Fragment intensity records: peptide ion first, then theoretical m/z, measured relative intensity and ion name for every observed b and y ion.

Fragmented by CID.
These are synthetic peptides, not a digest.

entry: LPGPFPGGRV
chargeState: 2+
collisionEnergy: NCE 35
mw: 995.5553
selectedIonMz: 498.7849
mzs: [211.144, 243.145, 268.166, 274.187, 316.679, 365.218, 388.230, 393.716, 440.245, 442.243, 485.283, 512.287, 632.352, 729.404, 786.426, 883.478]
intensities: [5, 1, 2, 2, 2, 9, 2, 9, 6, 100, 34, 3, 5, 7, 20, 2]
ann: ["b2+", "y5++", "b3+", "y2+", "y6++", "b4+", "y4+", "y8++", "b9++", "y9++", "y5+", "b5+", "y6+", "y7+", "y8+", "y9+"]

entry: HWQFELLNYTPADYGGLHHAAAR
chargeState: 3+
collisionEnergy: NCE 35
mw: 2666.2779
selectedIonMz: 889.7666
mzs: [324.146, 331.678, 388.230, 416.730, 421.203, 445.241, 452.204, 477.745, 525.289, 526.773, 534.767, 584.286, 599.273, 616.298, 662.348, 666.822, 668.331, 715.349, 718.855, 728.315, 750.867, 775.432, 800.387, 808.381, 832.454, 841.399, 857.408, 913.950, 918.423, 946.934, 954.483, 970.492, 1003.476, 1035.014, 1052.538, 1068.526, 1072.005, 1108.548, 1140.535, 1167.565, 1172.577, 1176.053, 1211.572, 1231.589, 1238.603, 1247.090, 1265.617, 1332.637, 1335.655, 1436.703, 1615.754]
intensities: [27, 3, 12, 3, 3, 6, 9, 3, 27, 48, 3, 6, 15, 33, 33, 18, 100, 6, 48, 15, 9, 15, 24, 21, 33, 52, 21, 18, 6, 6, 36, 45, 9, 15, 33, 27, 27, 79, 18, 18, 100, 12, 9, 21, 9, 27, 36, 30, 58, 6, 15]
ann: ["b2+", "y6++", "y4+", "y8++", "b6++", "y9++", "b3+", "b7++", "y5+", "y10++", "b8++", "y11++", "b4+", "b9++", "y6+", "b10++", "y13++", "b11++", "y14++", "b5+", "b12++", "y7+", "y15++", "b13++", "y8+", "b6+", "y16++", "y17++", "b15++", "b16++", "b7+", "y18++", "b17++", "y19++", "y10+", "b8+", "b18++", "y20++", "b19++", "y11+", "y21++", "b20++", "b21++", "b9+", "y12+", "b22++", "y22++", "b10+", "y13+", "y14+", "b13+"]

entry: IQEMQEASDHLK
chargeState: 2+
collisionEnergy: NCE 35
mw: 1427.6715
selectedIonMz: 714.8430
mzs: [242.150, 260.197, 371.193, 397.256, 464.230, 502.233, 512.283, 529.750, 585.248, 594.272, 599.315, 630.292, 641.790, 658.301, 670.352, 759.334, 799.394, 830.371, 917.403, 927.453, 1032.430, 1058.494, 1169.489, 1187.536, 1282.573]
intensities: [17, 6, 26, 12, 1, 9, 14, 2, 19, 19, 30, 7, 5, 26, 46, 8, 38, 8, 2, 32, 6, 47, 25, 100, 15]
ann: ["b2+", "y2+", "b3+", "y3+", "y8++", "b4+", "y4+", "y9++", "b10++", "y10++", "y5+", "b5+", "b11++", "y11++", "y6+", "b6+", "y7+", "b7+", "b8+", "y8+", "b9+", "y9+", "b10+", "y10+", "b11+"]

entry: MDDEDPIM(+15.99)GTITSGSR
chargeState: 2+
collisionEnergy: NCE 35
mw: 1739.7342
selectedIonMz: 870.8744
mzs: [319.172, 362.102, 406.204, 463.224, 491.144, 507.252, 568.292, 606.171, 620.336, 625.806, 690.327, 703.224, 721.384, 747.841, 778.405, 805.354, 816.308, 925.441, 963.343, 1020.365, 1038.525, 1121.413, 1135.578, 1234.497, 1250.604, 1335.544, 1379.647, 1422.576, 1494.674, 1566.630]
intensities: [4, 5, 13, 2, 7, 31, 11, 38, 22, 8, 1, 2, 7, 10, 48, 4, 25, 43, 26, 5, 3, 10, 100, 13, 21, 7, 2, 5, 1, 3]
ann: ["y3+", "b3+", "y4+", "y9++", "b4+", "y5+", "y11++", "b5+", "y6+", "y12++", "y13++", "b6+", "y7+", "y14++", "y8+", "y15++", "b7+", "y9+", "b8+", "b9+", "y10+", "b10+", "y11+", "b11+", "y12+", "b12+", "y13+", "b13+", "y14+", "b15+"]

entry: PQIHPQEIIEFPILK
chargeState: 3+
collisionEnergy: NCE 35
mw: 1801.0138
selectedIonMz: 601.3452
mzs: [226.119, 235.670, 260.197, 339.203, 351.190, 373.281, 373.726, 415.711, 430.268, 470.334, 472.253, 476.262, 486.810, 528.795, 551.331, 573.314, 593.317, 615.361, 617.402, 663.887, 666.851, 701.373, 715.377, 732.417, 746.445, 771.919, 788.958, 828.461, 830.416, 852.988, 859.529, 943.500, 972.613, 1056.584, 1101.655, 1185.626, 1326.767, 1332.695]
intensities: [10, 2, 6, 7, 10, 2, 3, 44, 7, 22, 47, 43, 5, 14, 5, 27, 24, 1, 27, 100, 7, 5, 8, 3, 42, 10, 11, 8, 14, 11, 40, 15, 10, 3, 11, 1, 3, 1]
ann: ["b2+", "y4++", "y2+", "b3+", "b6++", "y3+", "y6++", "b7++", "y7++", "y4+", "b8++", "b4+", "y8++", "b9++", "y9++", "b5+", "b10++", "y10++", "y5+", "y11++", "b11++", "b6+", "b12++", "y12++", "y6+", "b13++", "y13++", "b14++", "b7+", "y14++", "y7+", "b8+", "y8+", "b9+", "y9+", "b10+", "y11+", "b11+"]

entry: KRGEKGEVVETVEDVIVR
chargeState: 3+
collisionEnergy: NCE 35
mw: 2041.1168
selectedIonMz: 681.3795
mzs: [243.674, 274.187, 285.203, 300.185, 328.696, 342.225, 365.708, 387.271, 393.217, 415.243, 442.751, 465.766, 471.267, 486.340, 492.285, 530.288, 556.807, 579.822, 599.362, 601.367, 607.330, 629.356, 656.384, 721.386, 722.388, 730.409, 778.899, 785.426, 786.436, 828.434, 829.478, 850.957, 879.468, 884.495, 930.525, 934.510, 957.518, 983.563, 1059.568, 1112.606, 1158.636, 1257.705]
intensities: [2, 7, 3, 2, 3, 2, 2, 10, 15, 2, 58, 3, 9, 33, 63, 4, 78, 6, 16, 33, 46, 6, 77, 35, 6, 100, 41, 19, 11, 23, 60, 4, 9, 33, 78, 32, 39, 12, 62, 6, 21, 3]
ann: ["y4++", "y2+", "b2+", "b5++", "b6++", "b3+", "y6++", "y3+", "b7++", "y7++", "b8++", "y8++", "b4+", "y4+", "b9++", "y9++", "b10++", "y10++", "b5+", "y5+", "b11++", "y11++", "b6+", "b13++", "y13++", "y6+", "b14++", "b7+", "y14++", "b15++", "y7+", "y15++", "y16++", "b8+", "y8+", "b17++", "y17++", "b9+", "y9+", "b10+", "y10+", "y11+"]

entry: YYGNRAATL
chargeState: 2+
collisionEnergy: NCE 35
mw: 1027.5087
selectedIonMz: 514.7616
mzs: [233.150, 304.187, 327.134, 327.653, 351.698, 363.172, 375.224, 384.155, 398.690, 433.230, 449.214, 498.198, 531.325, 645.368, 654.299, 702.389, 725.337, 796.374, 865.453, 897.421]
intensities: [21, 3, 31, 5, 2, 1, 2, 44, 2, 4, 48, 15, 4, 3, 8, 100, 7, 34, 6, 10]
ann: ["y2+", "y3+", "b2+", "b5++", "y7++", "b6++", "y4+", "b3+", "b7++", "y8++", "b8++", "b4+", "y5+", "y6+", "b5+", "y7+", "b6+", "b7+", "y8+", "b8+"]

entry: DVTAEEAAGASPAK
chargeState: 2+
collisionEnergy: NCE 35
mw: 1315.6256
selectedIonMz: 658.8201
mzs: [215.103, 218.150, 315.203, 316.150, 387.187, 401.209, 402.235, 473.272, 516.230, 530.293, 551.772, 601.330, 645.273, 672.367, 716.310, 787.347, 801.410, 844.368, 915.405, 930.453, 1001.490, 1002.437, 1102.537, 1170.527]
intensities: [2, 2, 41, 7, 2, 2, 95, 10, 7, 42, 20, 21, 7, 14, 14, 32, 16, 11, 100, 16, 10, 56, 11, 8]
ann: ["b2+", "y2+", "y3+", "b3+", "b4+", "y9++", "y4+", "y5+", "b5+", "y6+", "y12++", "y7+", "b6+", "y8+", "b7+", "b8+", "y9+", "b9+", "b10+", "y10+", "y11+", "b11+", "y12+", "b13+"]

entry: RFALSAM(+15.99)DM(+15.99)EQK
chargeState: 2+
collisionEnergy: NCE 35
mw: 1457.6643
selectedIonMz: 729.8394
mzs: [488.298, 551.249, 666.276, 793.403, 908.429, 1184.507, 1312.566]
intensities: [18, 36, 100, 9, 55, 27, 9]
ann: ["b4+", "y4+", "y5+", "b7+", "b8+", "b10+", "b11+"]